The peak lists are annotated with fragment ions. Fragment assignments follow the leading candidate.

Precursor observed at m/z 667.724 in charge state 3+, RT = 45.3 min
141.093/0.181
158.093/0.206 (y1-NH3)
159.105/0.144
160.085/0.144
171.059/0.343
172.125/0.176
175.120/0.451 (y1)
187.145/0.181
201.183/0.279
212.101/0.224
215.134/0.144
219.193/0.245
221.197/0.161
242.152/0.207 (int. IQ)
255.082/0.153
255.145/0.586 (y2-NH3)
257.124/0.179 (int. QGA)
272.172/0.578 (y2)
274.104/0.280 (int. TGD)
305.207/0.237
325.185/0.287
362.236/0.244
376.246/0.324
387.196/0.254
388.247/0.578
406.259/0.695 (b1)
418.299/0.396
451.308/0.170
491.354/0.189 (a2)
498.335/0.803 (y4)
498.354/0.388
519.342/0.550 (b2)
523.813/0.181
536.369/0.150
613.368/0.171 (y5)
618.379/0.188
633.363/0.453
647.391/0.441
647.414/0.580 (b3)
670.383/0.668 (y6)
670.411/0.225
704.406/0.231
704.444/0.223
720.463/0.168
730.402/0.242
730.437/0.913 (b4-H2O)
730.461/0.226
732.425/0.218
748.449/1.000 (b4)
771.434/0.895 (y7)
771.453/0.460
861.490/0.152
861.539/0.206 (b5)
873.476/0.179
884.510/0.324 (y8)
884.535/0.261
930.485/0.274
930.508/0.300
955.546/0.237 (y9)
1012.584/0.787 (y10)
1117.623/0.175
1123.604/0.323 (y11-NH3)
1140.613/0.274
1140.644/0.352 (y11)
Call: (+304.21)-TIQTIQGAITGDILPR
Confidence in the match: confident, 99%
Runners-up: -
Modifications: an iTRAQ 8-plex tag on the N-terminus | Intensity explained: 52% | Protein match: Small subunit processome component 20 homolog (Utp20, Q5XG71) | Organism: Mus musculus | Observed mass: 2000.150 Da

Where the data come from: This sample is of Mus musculus origin. The sample: material: cultured fibroblast cells; time: 24 h treatment; medium: DMEM with 10% fetal bovine serum; mixed in run: normal NIH-3T3 and Ras-transformed NIH-3T3 cells treated with vehicle (DMSO), geldanamycin, PU-H71 or pochoxime A. The peptides result from digestion with trypsin. The mass spectrometer was TripleTOF 5600.